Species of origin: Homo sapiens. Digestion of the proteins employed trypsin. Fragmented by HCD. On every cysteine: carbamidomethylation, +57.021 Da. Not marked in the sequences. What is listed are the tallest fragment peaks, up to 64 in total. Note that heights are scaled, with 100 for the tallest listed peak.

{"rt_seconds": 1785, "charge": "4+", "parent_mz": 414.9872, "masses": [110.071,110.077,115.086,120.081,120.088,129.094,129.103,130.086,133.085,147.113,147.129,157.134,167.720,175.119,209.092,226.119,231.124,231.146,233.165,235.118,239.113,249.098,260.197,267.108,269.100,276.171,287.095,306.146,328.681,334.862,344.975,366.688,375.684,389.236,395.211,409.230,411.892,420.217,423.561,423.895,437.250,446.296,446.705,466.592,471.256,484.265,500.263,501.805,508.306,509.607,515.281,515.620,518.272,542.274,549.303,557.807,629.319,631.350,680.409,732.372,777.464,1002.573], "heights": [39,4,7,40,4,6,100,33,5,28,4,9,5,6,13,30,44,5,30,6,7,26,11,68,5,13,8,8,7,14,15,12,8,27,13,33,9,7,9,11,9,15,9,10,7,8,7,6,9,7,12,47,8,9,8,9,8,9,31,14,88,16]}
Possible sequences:
1. IFKHEPQPPHSVLK, 99%
Formula: C78H121N21O19
Monoisotopic mass: 1655.9148 Da
Mass error: +3.0 ppm
Intensity explained: 51%
Bond coverage: 8 of 13
From protein: NCK-interacting protein with SH3 domain (NCKIPSD, Q9NZQ3)
Neutral mass: 1655.920 Da
Fragment ions: y(1)+ at 147.113 | y(2)+ at 260.197 | y(4)+ at 446.296 | y(6)+ at 680.409 | y(7)+ at 777.464 | y(7)++ at 389.236 | y(9)+ at 1002.573 | y(9)+++ at 334.862 | y(11)+++ at 423.561 | y(13)+++ at 515.281 | y(1)-H2O+ at 129.103 | y(1)-NH3+ at 130.086 | y(10)-NH3++ at 557.807 | b(4)-H2O+ at 508.306 | a(2)+ at 233.165 | internal-HSVL at 437.250 | internal-PPHSV at 518.272 | internal-FKHE at 542.274 | H immonium at 110.071 | F immonium at 120.081 | y(11)+++ isotope at 423.895